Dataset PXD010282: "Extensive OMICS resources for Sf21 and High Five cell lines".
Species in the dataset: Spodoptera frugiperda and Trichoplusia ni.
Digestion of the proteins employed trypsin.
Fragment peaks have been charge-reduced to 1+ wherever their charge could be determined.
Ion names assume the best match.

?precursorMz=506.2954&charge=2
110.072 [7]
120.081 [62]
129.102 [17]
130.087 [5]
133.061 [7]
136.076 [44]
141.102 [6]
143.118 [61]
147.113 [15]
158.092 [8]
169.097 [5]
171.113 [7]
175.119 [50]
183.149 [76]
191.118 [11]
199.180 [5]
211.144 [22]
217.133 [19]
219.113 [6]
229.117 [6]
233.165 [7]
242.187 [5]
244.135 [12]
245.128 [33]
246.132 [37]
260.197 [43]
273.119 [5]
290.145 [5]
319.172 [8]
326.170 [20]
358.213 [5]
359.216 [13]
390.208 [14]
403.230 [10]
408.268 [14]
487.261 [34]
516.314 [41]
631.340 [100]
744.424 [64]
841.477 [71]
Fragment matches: 143.118 = a2; 158.092 = y1-NH3; 171.113 = b2; 175.119 = y1; 183.149 = int IP-CO; 211.144 = int IP; 229.117 = int LD; 273.119 = y2-NH3; 290.145 = y2; 326.170 = int PLD; 403.230 = y3; 516.314 = y4; 631.340 = y5; 744.424 = y6; 841.477 = y7
Leading candidate: GIPLDLLDR - firm, 99%
Modified residues: none; Calculated monoisotopic mass: 1010.5760 Da; Bond coverage: 7 of 8; Measured neutral mass: 1010.576 Da; Order taken from the database: G1-I2